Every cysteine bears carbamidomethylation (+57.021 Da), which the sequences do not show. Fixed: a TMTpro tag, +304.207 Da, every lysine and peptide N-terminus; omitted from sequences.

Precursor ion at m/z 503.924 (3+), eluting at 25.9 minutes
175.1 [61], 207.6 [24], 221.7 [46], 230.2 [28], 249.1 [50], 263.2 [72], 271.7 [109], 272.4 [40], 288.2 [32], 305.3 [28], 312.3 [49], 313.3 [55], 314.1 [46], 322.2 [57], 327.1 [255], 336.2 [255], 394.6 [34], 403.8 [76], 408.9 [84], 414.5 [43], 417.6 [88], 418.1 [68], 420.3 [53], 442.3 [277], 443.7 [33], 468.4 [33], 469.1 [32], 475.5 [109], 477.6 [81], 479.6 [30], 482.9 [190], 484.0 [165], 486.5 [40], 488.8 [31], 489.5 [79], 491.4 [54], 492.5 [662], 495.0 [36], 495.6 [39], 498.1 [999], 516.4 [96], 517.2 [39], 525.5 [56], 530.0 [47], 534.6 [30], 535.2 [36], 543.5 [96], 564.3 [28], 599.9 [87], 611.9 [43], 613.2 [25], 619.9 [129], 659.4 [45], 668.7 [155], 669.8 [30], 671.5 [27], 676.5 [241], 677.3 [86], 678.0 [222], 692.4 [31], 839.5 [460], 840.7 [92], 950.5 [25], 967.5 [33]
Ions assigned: 288.2 y2 | 516.4 y4 | 676.5 y5 | 839.5 y6 | 420.3 y6^2 | 967.5 y7 | 442.3 b1 | 221.7 b1^2 | 543.5 b2 | 671.5 b3 | 336.2 b3^2 | 417.6 b4^2 | 611.9 b7^2 | 668.7 b8^2 | 408.9 b4-18^2 | 677.3 y5+i
ID: HTQYCNNIR
Reliability: firm, 99%
Modified residues: only the fixed ones
Chemical formula: C57[13C]7H101N19[15N]2O19S
Calculated mass: 1508.7479 Da
Intensity explained: 31%
Bonds covered: 7 of 8
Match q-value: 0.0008
Source protein: Ubiquitin-like modifier-activating enzyme 1 (Uba1, Q02053)
Residues: 715-723
Organism: Mus musculus
Peptide ends: one end was not made by the enzyme
Residues the ladder does not order: none

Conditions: organism=Mus musculus. The sample: material: retina; mixed conditions: nine mouse strains at 4, 12 and 18 months, both sexes, plus pooled carrier channel. Digestion: trypsin. Acquisition: CID on Orbitrap Eclipse. MS2 resolution: low (0.5 m/z tolerance).